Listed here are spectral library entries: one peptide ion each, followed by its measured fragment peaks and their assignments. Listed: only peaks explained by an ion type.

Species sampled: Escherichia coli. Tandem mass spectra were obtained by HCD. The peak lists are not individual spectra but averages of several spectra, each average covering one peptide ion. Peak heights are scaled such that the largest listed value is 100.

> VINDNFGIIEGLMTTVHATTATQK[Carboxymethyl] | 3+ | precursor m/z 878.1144
mz[185.165]=100 = a2
mz[213.160]=44 = b2
mz[228.134]=21 = internal IN
mz[262.119]=10 = internal NF
mz[284.197]=5 = internal GII
mz[318.182]=6 = internal FGI
mz[319.140]=9 = internal NFG
mz[327.203]=17 = b3
mz[343.162]=10 = internal IND
mz[344.121]=26 = internal NDN
mz[434.167]=7 = internal DNFG
mz[491.190]=16 = internal NDNF
mz[539.245]=8 = b5-NH3
mz[674.341]=9 = y12^2
mz[743.335]=9 = b7-NH3
mz[759.391]=34 = y14^2
mz[814.909]=8 = y15-H2O^2
mz[823.912]=30 = y15^2
mz[856.429]=8 = b8-NH3
mz[871.451]=13 = y16-H2O^2
mz[880.454]=64 = y16^2
mz[915.462]=49 = y8
mz[936.995]=11 = y17^2
mz[956.499]=8 = y18-H2O^2
mz[965.508]=51 = y18^2
mz[1014.533]=22 = y9
mz[1039.043]=23 = y19^2
mz[1115.575]=27 = b10
mz[1216.624]=42 = y11
mz[1347.670]=40 = y12
mz[1460.753]=14 = y13
mz[1517.775]=39 = b14
mz[1646.810]=29 = y15
mz[1759.900]=21 = y16
How sure: very strong, 99%

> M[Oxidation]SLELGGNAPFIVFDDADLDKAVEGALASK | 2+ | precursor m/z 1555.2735
mz[147.113]=16 = y1
mz[234.146]=18 = y2
mz[300.132]=17 = internal GGNA
mz[305.182]=27 = y3
mz[312.157]=16 = internal SLE-H2O
mz[330.167]=49 = internal SLE
mz[358.214]=45 = internal PFI
mz[401.244]=16 = y4-NH3
mz[418.269]=20 = y4
mz[443.252]=25 = internal SLEL
mz[457.282]=18 = internal PFIV
mz[546.326]=26 = y6
mz[675.369]=30 = y7
mz[845.479]=22 = y9
mz[882.939]=22 = y17^2
mz[932.475]=32 = y18^2
mz[973.576]=25 = y10
mz[1088.583]=20 = y11
mz[1111.077]=100 = y21^2
mz[1146.590]=25 = y22^2
mz[1147.109]=23 = y22^2 iso1
mz[1201.674]=23 = y12
mz[1260.644]=42 = y25^2
mz[1261.130]=47 = y25^2 iso1
mz[1387.745]=22 = y14
mz[1617.817]=31 = y16
mz[1764.870]=67 = y17
mz[1863.937]=47 = y18
How sure: very strong, 99%